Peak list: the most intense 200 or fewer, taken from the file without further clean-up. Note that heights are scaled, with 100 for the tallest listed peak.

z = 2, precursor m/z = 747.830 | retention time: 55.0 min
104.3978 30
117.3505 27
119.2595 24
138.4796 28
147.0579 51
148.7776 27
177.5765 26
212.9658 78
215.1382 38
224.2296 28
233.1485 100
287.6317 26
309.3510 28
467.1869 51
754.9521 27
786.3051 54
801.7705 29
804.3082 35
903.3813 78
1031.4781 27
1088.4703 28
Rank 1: DHDVSSYVQGC[Propionamide]TL (probable)
Modified residues: propionamide on C11 | Molecular formula: C62H95N17O24S | Monoisotopic mass: 1493.6457 Da | Intensity explained: 46%
Assignments:
ion	m/z
y_2	233.1485
b_8	903.3813
b_7-H2O	786.3051
b_4	467.1869
y_2-H2O	215.1382
b_7	804.3082
b_10	1088.4703

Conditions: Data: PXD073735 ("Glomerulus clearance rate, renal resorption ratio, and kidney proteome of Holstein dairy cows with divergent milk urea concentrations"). Organism(s): Bos taurus. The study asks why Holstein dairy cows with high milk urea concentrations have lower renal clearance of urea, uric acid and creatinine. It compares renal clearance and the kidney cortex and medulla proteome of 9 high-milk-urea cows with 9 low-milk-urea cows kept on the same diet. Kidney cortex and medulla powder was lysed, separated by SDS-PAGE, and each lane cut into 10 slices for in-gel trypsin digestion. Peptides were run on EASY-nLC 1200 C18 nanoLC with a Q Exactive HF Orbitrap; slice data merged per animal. Conditions of this sample: strain: German Holstein; material: kidney cortex and medulla; medium: total mixed ration, 15% crude protein. enzyme=trypsin. Which instrument? Q Exactive HF.